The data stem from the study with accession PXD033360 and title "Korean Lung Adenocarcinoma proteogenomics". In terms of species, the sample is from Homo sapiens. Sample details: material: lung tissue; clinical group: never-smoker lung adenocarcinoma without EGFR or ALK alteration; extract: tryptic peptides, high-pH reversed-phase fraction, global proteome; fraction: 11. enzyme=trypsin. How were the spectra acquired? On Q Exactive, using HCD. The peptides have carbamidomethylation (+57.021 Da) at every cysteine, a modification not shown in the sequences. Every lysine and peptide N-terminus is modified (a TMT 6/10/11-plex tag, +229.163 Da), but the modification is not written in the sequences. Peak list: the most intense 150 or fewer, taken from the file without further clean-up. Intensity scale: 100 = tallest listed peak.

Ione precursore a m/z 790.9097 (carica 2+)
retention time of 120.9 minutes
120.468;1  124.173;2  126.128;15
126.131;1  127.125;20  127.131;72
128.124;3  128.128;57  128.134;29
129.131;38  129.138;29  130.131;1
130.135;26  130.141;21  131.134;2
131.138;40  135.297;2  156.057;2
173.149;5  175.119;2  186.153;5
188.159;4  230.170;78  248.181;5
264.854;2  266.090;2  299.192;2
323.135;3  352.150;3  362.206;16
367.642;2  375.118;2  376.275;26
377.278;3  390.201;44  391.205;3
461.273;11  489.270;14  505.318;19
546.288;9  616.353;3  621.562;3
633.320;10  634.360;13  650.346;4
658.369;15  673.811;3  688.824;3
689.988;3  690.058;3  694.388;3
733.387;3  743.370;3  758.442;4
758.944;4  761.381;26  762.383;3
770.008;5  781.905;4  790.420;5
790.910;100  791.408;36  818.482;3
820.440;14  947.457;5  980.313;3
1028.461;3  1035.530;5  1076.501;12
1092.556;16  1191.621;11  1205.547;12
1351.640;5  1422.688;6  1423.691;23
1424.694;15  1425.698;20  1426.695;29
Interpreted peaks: 790.910 p^2; 230.170 cleaved tag; 127.131 reporter; 128.128 reporter; 390.201 b1; 131.138 reporter; 129.131 reporter; 791.408 p^2 13C; 129.138 reporter; 128.134 reporter; 761.381 b5; 130.135 reporter; 376.275 y1; 130.141 reporter; 127.125 reporter; 505.318 y2; 362.206 a1; 1092.556 y7; 126.128 reporter; 820.440 y4; 489.270 b2; 634.360 y3; 1076.501 b7; 1205.547 b8; 1191.621 y8; 461.273 a2; 633.320 b4; 546.288 b3; 1035.530 y6; 947.457 b6; 781.905 p-H2O^2; 733.387 a5; 762.383 b5 13C; 377.278 y1 13C; 743.370 b5-H2O; 391.205 b1 13C; 128.124 reporter; 616.353 y3-H2O; 131.134 reporter; 126.131 reporter; 130.131 reporter
Matches:
  CVGSQWEEK	almost certain, 99%
Modified residues: only the fixed ones; Calculated monoisotopic mass: 1579.8070 Da; Precursor error: -1.4 ppm; Backbone bonds with an ion: 8 of 8; Protein match: Adhesion G protein-coupled receptor F5 (ADGRF5, Q8IZF2); Protein positions: 708-716